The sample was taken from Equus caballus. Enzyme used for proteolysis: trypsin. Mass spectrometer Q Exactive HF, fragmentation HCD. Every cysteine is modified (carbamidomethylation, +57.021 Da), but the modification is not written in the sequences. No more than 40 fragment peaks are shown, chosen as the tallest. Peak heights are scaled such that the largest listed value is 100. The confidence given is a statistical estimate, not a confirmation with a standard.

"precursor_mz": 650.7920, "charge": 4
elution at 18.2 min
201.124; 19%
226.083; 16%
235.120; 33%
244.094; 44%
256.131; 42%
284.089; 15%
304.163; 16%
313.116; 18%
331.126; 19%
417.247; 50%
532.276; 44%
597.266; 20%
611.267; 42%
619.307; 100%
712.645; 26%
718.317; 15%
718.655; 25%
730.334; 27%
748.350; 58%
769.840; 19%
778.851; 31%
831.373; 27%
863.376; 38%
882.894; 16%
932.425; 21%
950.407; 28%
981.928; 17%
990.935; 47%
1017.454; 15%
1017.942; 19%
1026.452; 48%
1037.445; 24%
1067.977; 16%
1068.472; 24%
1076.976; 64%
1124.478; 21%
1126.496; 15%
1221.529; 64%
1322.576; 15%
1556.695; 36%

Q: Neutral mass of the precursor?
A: First m/z − 1.00728, then × 4: 2599.139 Da.

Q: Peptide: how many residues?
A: Peptide length = 25 residues.

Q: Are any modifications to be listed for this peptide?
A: No, nothing to report.

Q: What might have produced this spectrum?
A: SSSSVTASEAHPHTPSSSDESDLER
Probability correct: 99%
Runners-up: none

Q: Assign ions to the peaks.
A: y(5) 619.31, y(11) 1221.53, y(20) 2+ 1076.98, y(6) 748.35, y(3) 417.25, y(19) 2+ 1026.45, y(18) 2+ 990.94, b(3)-H2O 244.09, y(4) 532.28, y(11) 2+ 611.27, y(7) 863.38, y(14) 1556.70, internal HP 235.12, y(14) 2+ 778.85, y(8) 950.41, y(6)-H2O 730.33, y(20) 3+ isotope 718.66, y(9) 1037.45, y(20)-NH3 2+ 1068.47, y(10) 1124.48, b(4)-H2O 331.13, y(19)-NH3 2+ 1017.94, y(14)-H2O 2+ 769.84, internal VT 201.12, y(18)-H2O 2+ 981.93, y(2) 304.16, y(20)-H2O 2+ 1067.98, y(16) 2+ 882.89, y(12) 1322.58, y(19)-H2O 2+ 1017.45, y(20) 3+ 718.32

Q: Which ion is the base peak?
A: The peak at m/z 619.307 belongs to y(5), i.e. the last 5 residues (SDLER), charge 1+.

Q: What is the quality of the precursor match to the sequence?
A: Expected m/z 650.7890; deviation +4.6 ppm.

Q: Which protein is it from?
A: Vasodilator-stimulated phosphoprotein (VASP, F6VZY5), residues 327 to 351.